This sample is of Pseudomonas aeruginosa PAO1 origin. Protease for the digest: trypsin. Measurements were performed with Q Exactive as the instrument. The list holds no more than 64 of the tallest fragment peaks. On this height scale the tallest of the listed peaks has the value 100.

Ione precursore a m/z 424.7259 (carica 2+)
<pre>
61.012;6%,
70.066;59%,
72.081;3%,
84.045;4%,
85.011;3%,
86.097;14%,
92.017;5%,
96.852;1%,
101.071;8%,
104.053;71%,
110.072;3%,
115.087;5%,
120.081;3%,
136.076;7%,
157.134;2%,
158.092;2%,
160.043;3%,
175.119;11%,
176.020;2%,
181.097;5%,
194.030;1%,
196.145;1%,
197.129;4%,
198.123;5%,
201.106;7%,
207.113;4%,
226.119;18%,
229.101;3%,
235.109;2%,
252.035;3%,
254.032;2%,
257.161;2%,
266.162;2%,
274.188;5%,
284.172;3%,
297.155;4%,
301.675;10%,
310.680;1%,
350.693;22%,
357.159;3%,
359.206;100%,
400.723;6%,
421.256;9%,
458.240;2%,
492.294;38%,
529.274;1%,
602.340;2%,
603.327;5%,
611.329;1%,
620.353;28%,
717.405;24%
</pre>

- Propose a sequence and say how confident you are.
  MPQAFVR - 99%

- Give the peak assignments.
  70.066 P immonium, 72.081 V immonium, 84.045 Q-NH3 immonium, 101.071 Q immonium, 104.053 M immonium, 120.081 F immonium, 158.092 y1-NH3+, 175.119 y1+, 198.123 int(PQ-CO), 201.106 a2+, 226.119 int(PQ), 229.101 b2+, 257.161 y2-NH3+, 274.188 y2+, 297.155 int(PQA), 310.680 y5++, 350.693 y6-NH3++, 357.159 b3+, 359.206 y6++, 421.256 y3+, 492.294 y4+, 603.327 y5-NH3+, 620.353 y5+, 717.405 y6+

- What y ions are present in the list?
  y1, y2, y3, y4, y5 and y6.

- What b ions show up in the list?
  b2 and b3.